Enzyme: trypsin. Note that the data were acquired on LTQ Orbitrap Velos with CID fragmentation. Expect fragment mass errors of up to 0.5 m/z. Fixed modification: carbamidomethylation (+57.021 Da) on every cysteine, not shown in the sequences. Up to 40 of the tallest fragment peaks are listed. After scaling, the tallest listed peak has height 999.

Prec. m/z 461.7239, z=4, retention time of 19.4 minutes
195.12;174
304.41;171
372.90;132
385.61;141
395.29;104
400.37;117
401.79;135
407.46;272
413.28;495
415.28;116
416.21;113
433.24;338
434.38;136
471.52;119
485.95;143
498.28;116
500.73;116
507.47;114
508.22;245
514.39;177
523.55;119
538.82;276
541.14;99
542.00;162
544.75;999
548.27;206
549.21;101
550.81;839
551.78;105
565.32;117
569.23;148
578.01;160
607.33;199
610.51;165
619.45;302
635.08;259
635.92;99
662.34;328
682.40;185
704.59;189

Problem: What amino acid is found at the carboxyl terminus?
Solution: The residue is arginine (R).

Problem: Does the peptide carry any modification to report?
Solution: No, nothing to report.

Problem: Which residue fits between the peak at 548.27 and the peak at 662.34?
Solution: Subtraction gives 114.07, which matches the residue mass of asparagine (N) (114.04).

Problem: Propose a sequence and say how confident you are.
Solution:
1. GHEIAVHSITHNDEER (confident)

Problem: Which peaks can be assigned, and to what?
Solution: y(9)++ = 550.81, y(10)+++ = 413.28, y(3)+ = 433.24, y(5)+ = 662.34, y(10)++ = 619.45, b(5)+ = 508.22, y(4)+ = 548.27, b(6)+ = 607.33, y(12)++ = 704.59, b(10)-H2O++ or b(14)+++ = 514.39, b(2)+ = 195.12, b(6)++ = 304.41, y(3)+ iso1 = 434.38, b(7)++ = 372.90, b(10)++ = 523.55, y(6)++ = 400.37, y(8)++ = 507.47, y(4)+ iso1 = 549.21